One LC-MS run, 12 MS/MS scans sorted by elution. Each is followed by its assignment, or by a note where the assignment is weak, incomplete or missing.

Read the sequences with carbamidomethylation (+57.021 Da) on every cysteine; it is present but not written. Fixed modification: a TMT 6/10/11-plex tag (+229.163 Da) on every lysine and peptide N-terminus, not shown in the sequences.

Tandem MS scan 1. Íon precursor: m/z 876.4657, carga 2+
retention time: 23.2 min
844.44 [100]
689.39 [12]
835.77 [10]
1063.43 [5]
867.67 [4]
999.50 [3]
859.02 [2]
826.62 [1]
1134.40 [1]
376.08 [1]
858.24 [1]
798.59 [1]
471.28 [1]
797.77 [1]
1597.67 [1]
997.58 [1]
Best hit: QLM[Oxidation]HNGHPSEK
Chance of being right: 0.90
Peak assignments: b2+ = 471.28, y4+ = 689.39, p-H2O++ = 867.67, b7+ = 1063.43

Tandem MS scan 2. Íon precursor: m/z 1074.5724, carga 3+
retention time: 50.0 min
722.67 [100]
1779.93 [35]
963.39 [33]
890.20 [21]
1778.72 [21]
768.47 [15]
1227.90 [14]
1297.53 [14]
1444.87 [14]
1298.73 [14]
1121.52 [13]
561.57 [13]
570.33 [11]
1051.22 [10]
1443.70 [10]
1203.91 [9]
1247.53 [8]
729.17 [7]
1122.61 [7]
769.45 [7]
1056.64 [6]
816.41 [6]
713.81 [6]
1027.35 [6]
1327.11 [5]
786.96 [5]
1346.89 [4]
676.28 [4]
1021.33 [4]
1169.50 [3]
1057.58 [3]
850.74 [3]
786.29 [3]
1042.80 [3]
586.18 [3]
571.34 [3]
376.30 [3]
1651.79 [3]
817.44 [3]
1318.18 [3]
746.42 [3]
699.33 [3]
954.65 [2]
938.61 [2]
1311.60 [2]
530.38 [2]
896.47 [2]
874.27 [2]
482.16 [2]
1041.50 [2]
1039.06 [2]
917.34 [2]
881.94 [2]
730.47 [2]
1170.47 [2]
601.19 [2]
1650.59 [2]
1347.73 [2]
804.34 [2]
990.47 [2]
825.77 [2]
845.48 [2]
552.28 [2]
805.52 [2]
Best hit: GSGVAQSPQQQPQQQPPQPQQPTPPK
Chance of being right: 0.99
Peak assignments: y1+ = 376.30, b4+ = 530.38, y8++ = 561.57, y3+ = 570.33, y3+ iso1 = 571.34, b5+ = 601.19, y11++ = 722.67, b6+ = 729.17, y5+ = 768.47, y5+ iso1 = 769.45, y12++ = 786.29, b7+ = 816.41, b7+ iso1 = 817.44, b15++ = 890.20, y6+ = 896.47, b16++ = 938.61, y15++ = 963.39, b9+ = 1041.50, b18++ = 1051.22, y8+ = 1121.52, y8+ iso1 = 1122.61, b10+ = 1169.50, b10+ iso1 = 1170.47, y19++ = 1203.91, b21++ = 1227.90, b11+ = 1297.53, b11+ iso1 = 1298.73, y11+ = 1443.70, b14+ = 1650.59, b15+ = 1778.72

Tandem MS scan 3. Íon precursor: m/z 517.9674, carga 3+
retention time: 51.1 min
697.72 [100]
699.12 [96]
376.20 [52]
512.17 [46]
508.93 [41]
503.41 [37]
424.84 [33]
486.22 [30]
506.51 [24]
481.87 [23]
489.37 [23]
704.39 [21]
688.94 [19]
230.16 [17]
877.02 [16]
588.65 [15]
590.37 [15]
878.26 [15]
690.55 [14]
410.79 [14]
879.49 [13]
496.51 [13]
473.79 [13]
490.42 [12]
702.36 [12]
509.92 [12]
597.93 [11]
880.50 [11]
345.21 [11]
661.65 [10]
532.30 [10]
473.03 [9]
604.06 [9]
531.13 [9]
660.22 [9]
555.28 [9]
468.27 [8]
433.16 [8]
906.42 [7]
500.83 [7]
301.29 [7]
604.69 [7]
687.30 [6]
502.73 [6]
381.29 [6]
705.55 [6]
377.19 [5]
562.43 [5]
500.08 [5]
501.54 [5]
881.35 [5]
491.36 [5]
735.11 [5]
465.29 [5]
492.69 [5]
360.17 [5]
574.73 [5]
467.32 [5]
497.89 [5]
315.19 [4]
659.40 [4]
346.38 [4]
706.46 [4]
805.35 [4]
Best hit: DRAFENTLK
Chance of being right: 0.99
Peak assignments: b1+ = 345.21, b4++ = 360.17, y1+ = 376.20, y1+ iso1 = 377.19, b5++ = 424.84, b6++ or y6-H2O++ = 481.87, y2+ = 489.37, p-H2O+++ = 512.17, b7++ = 532.30, b3-NH3+ = 555.28, b8++ = 588.65, y3+ = 590.37, y4+ = 704.39, y4+ iso1 = 705.55

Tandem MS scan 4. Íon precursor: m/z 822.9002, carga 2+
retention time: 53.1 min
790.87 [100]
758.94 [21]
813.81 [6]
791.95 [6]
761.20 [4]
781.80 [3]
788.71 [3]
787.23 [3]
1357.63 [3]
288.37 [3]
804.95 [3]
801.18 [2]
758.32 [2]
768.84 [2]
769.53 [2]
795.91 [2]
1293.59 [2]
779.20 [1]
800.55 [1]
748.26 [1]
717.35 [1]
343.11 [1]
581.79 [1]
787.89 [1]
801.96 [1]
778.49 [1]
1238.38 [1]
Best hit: ITTTAACM[Oxidation]M[Oxidation]DLR
Chance of being right: 0.90
Peak assignments: y2+ = 288.37, b6+ = 788.71, p-H2O++ = 813.81, b10+ = 1357.63

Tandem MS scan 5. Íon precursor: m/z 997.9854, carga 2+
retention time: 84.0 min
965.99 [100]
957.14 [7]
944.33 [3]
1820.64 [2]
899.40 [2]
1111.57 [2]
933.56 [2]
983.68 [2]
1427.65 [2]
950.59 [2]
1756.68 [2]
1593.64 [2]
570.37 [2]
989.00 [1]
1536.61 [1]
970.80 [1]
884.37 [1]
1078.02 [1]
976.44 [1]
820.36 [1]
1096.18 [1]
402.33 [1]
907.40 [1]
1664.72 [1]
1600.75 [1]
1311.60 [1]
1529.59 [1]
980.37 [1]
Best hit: TAGPQSQVLCGVM[Oxidation]MDR
Chance of being right: 0.45
Alternative assignments: TAGPQSQVLCGVMM[Oxidation]DR (0.40)
Peak assignments under the best match: b7+ = 899.40, b9+ = 1111.57, b12+ = 1427.65, b15+ = 1820.64

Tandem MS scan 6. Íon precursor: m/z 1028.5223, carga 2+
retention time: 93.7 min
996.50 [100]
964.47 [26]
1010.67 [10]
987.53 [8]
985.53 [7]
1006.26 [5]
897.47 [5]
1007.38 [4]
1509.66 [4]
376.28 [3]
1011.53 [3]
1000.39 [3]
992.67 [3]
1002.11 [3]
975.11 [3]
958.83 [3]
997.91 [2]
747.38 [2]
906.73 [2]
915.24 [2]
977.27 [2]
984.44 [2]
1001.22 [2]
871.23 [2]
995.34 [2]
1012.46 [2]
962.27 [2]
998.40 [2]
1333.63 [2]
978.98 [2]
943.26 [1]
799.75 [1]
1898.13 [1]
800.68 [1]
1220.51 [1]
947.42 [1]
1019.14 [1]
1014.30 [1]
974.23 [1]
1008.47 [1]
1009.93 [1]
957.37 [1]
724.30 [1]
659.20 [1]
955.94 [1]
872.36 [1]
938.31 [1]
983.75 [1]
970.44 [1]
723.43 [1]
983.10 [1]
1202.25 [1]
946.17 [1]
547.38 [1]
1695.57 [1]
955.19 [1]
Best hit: DYSEM[Oxidation]YSVIM[Oxidation]TVK
Chance of being right: 0.90
Peak assignments: y1+ = 376.28

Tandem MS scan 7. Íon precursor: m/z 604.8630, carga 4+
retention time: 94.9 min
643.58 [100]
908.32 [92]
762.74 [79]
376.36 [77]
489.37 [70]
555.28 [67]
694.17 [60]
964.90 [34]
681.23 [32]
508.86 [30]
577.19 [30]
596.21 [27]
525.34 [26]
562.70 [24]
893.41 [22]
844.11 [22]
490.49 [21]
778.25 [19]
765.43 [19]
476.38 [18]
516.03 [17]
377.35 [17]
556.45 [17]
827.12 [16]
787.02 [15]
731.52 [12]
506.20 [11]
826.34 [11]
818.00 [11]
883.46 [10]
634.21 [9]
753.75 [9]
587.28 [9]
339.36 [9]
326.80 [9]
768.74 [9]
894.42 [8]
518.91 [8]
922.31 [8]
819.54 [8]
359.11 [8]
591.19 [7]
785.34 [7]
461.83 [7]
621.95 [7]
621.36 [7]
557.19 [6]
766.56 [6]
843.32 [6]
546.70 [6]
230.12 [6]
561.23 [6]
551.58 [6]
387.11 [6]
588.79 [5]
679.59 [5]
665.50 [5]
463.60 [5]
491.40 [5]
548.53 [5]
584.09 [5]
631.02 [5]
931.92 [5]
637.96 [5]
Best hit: EPVPLQHGDRITIEILK
Chance of being right: 0.99
Peak assignments: y1+ = 376.36, y1+ iso1 = 377.35, y2+ = 489.37, y2+ iso1 = 490.49, y11+++ = 508.86, b7++ = 516.03, b3+ = 555.28, b3+ iso1 = 556.45, b15+++ = 643.58, y9++ = 665.50, b16+++ = 681.23, y10++ = 694.17, y4+ = 731.52, y11++ = 762.74, b5+ = 765.43, b5+ iso1 = 766.56, b12++ = 787.02, y13++ = 883.46, b6+ = 893.41, b6+ iso1 = 894.42, b14++ = 908.32, b15++ = 964.90

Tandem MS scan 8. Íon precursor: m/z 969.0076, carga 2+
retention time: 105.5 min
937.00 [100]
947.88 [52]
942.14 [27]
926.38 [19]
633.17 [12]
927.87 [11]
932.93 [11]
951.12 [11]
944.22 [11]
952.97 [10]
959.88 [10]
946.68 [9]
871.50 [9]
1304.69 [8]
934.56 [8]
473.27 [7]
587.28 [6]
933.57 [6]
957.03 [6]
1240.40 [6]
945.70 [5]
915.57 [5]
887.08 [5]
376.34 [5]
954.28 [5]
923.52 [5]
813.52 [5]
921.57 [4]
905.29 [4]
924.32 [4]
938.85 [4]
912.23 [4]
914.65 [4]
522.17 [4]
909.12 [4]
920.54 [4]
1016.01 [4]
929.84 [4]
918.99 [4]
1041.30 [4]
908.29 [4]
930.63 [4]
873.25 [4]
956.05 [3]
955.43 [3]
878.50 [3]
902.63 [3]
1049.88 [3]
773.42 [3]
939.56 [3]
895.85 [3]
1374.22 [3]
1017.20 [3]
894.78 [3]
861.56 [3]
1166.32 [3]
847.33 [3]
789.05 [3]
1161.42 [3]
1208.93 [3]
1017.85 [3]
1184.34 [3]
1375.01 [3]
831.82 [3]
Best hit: LEDIIQM[Oxidation]TDCPK
Chance of being right: 0.90
Peak assignments: y1+ = 376.34, y2+ = 473.27, b3+ = 587.28, y3+ = 633.17, b5+ = 813.52, b6-H2O+ = 923.52, p-H2O++ = 959.88, b9+ = 1304.69

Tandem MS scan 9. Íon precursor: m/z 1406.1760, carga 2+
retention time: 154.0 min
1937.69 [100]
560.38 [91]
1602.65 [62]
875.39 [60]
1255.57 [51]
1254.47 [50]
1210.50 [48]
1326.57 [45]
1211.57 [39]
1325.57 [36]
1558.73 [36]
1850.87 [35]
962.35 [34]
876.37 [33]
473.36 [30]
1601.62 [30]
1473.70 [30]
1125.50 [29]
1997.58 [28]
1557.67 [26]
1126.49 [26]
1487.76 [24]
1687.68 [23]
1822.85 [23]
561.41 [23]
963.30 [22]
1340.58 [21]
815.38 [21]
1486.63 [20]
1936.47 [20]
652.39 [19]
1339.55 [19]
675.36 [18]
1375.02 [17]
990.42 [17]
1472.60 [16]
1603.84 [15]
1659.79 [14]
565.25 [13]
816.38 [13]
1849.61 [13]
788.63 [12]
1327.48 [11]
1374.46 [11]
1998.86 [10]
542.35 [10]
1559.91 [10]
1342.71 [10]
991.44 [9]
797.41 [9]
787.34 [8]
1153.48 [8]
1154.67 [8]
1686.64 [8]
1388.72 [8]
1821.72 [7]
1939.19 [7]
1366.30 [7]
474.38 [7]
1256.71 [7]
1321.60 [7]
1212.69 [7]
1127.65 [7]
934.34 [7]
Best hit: TAYSYFYEAFEGYDSIDSPK
Chance of being right: 0.99
Peak assignments: y2+ = 473.36, y2+ iso1 = 474.38, y3-H2O+ = 542.35, y3+ = 560.38, y3+ iso1 = 561.41, b3+ = 565.25, b4+ = 652.39, y4+ = 675.36, a5+ = 787.34, b5-H2O+ = 797.41, b5+ = 815.38, b5+ iso1 = 816.38, y6+ = 875.39, y6+ iso1 = 876.37, a6+ = 934.34, b6+ = 962.35, b6+ iso1 = 963.30, y7+ = 990.42, y7+ iso1 = 991.44, b7+ = 1125.50, b7+ iso1 = 1126.49, y8+ = 1153.48, y9+ = 1210.50, y9+ iso1 = 1211.57, b8+ = 1254.47, y10-H2O+ = 1321.60, b9+ = 1325.57, y10+ = 1339.55, b10+ = 1472.60, y11+ = 1486.63, y12+ = 1557.67, b11+ = 1601.62, y13+ = 1686.64, b13+ = 1821.72

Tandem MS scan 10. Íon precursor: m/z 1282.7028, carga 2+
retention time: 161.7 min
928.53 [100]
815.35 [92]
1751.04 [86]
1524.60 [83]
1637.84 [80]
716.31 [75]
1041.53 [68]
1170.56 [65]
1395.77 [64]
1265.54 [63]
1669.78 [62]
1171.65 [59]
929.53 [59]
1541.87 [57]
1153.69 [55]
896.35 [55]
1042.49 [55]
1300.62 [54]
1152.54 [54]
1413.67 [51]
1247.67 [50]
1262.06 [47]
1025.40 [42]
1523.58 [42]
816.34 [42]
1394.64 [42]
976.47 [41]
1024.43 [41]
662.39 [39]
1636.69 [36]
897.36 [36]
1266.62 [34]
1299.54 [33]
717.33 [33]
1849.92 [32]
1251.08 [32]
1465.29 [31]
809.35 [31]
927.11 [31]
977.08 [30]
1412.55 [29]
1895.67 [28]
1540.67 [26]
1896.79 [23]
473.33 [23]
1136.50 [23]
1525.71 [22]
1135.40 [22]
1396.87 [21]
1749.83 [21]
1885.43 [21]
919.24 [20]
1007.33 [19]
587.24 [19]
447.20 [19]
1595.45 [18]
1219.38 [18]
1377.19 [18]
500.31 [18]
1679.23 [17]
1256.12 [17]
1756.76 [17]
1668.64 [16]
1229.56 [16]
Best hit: AQASEVLLEELQQSFSQAK
Chance of being right: 0.99
Peak assignments: y2+ = 447.20, b3+ = 500.31, b4+ = 587.24, y4+ = 662.39, b5+ = 716.31, b5+ iso1 = 717.33, y5+ = 809.35, b6+ = 815.35, b6+ iso1 = 816.34, y6+ = 896.35, y6+ iso1 = 897.36, b7+ = 928.53, b7+ iso1 = 929.53, y7+ = 1024.43, b8+ = 1041.53, b8+ iso1 = 1042.49, y8+ = 1152.54, b9+ = 1170.56, b9+ iso1 = 1171.65, y9+ = 1265.54, y9+ iso1 = 1266.62, b10+ = 1299.54, y10+ = 1394.64, b11+ = 1412.55, y11+ = 1523.58, b12+ = 1540.67, y12+ = 1636.69, y13+ = 1749.83

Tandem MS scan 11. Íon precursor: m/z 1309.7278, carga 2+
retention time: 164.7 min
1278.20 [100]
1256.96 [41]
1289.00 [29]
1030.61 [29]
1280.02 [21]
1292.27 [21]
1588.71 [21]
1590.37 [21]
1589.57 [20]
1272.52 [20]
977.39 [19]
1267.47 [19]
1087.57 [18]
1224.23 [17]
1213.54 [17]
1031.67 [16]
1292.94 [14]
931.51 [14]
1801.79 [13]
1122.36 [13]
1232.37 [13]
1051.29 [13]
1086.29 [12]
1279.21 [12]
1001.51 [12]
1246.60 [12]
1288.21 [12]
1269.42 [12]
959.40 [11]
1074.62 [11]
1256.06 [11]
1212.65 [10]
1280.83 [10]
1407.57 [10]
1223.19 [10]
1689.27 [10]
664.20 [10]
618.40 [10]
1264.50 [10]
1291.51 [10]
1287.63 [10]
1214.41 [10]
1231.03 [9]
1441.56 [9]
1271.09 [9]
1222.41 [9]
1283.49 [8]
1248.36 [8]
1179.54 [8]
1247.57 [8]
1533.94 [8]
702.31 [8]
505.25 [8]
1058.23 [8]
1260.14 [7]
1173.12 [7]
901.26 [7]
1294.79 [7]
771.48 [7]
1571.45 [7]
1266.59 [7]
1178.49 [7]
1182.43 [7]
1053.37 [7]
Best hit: IETELRDICNDVLSLLEK
Chance of being right: 0.90
Peak assignments: y2+ = 505.25, y3+ = 618.40, b4+ = 702.31, y6+ = 931.51, y7+ = 1030.61, y7+ iso1 = 1031.67, b7+ = 1086.29, b8-NH3+ = 1182.43, b11+ = 1588.71, b11+ iso1 = 1589.57

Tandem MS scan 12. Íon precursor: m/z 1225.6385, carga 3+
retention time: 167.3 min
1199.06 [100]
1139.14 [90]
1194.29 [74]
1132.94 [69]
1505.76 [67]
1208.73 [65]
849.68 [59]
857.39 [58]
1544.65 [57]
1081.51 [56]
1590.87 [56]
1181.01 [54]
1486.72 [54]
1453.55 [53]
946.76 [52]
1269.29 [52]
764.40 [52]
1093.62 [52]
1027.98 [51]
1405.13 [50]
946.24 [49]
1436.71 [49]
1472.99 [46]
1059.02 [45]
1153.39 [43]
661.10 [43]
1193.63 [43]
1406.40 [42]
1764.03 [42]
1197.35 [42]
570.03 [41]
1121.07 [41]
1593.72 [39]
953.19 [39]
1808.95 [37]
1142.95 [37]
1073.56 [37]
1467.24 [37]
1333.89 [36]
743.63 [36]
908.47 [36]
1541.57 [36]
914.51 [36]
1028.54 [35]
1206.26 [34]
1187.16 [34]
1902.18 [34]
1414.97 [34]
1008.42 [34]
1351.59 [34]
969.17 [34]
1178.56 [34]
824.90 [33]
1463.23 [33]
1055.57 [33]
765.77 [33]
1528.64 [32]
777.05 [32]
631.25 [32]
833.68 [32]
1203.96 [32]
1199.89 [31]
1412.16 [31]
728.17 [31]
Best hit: VLTEAVDDITSVDDFLSVSENHILEDVNK
Chance of being right: 0.90
Peak assignments: b5+ = 743.63, y5+ = 833.68, y6+ = 946.76, b12+ = 1472.99, b25++ = 1486.72, b27++ = 1593.72

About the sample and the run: organism=Mus musculus. The sample: strain: C57BL/6J background; material: hippocampus; time: postnatal day 20; extract: total proteome (phospho-enrichment flow-through), high-pH reversed-phase fraction; tmt mix: 5 control and 5 Ndr1/2 double knockout hippocampi; fraction: high-pH fraction 4. Peptides were generated by digestion with trypsin. Spectra from Orbitrap Eclipse, fragmentation method CID. The fragment scans are low resolution (about ±0.5 m/z).